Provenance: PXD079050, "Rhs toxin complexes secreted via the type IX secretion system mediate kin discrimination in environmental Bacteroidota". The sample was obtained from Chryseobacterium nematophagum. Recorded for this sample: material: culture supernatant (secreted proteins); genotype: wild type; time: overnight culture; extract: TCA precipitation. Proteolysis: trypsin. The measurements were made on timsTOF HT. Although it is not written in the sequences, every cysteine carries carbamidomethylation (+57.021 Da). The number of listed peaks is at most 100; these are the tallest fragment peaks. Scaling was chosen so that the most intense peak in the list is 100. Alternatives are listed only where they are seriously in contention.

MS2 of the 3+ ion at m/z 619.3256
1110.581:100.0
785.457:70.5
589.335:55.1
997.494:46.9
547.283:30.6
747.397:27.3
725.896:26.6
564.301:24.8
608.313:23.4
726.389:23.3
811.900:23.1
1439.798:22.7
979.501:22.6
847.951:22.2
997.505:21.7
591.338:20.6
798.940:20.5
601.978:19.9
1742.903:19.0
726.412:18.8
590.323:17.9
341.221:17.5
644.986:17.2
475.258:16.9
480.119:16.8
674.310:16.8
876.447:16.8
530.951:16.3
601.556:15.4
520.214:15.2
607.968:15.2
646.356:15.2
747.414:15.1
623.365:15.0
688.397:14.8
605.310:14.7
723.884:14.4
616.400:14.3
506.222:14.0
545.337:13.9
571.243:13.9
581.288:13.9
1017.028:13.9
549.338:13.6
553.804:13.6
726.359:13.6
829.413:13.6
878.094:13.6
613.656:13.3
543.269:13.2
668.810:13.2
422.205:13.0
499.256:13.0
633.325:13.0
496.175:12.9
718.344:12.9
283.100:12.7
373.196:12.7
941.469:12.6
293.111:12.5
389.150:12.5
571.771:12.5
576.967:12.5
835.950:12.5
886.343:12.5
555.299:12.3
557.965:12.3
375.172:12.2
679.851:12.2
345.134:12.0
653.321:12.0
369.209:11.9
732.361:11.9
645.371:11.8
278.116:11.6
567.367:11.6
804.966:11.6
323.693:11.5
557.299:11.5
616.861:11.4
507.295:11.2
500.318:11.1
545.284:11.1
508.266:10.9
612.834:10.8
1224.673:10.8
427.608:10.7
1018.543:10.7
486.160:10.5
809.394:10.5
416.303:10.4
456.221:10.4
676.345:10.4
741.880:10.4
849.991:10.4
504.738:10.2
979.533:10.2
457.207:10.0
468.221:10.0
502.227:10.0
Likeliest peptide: NQYNILLSYTN(deam)DIRK
Est. probability: 45%
Other possibilities: NQYNLLLSYTN(deam)DIRK [45%]
I/L variants: identical fragment masses.
Precursor neutral mass: 1854.955 Da
Fragment ions (top candidate): 389.15 = b3-17, 416.30 = y3, 499.26 = y8(2+), 520.21 = b4, 547.28 = y9-17(2+), 613.66 = precursor-17(3+), 646.36 = y5, 725.90 = y12(2+), 747.40 = y6, 979.50 = y8-18, 997.49 = y8, 1110.58 = y9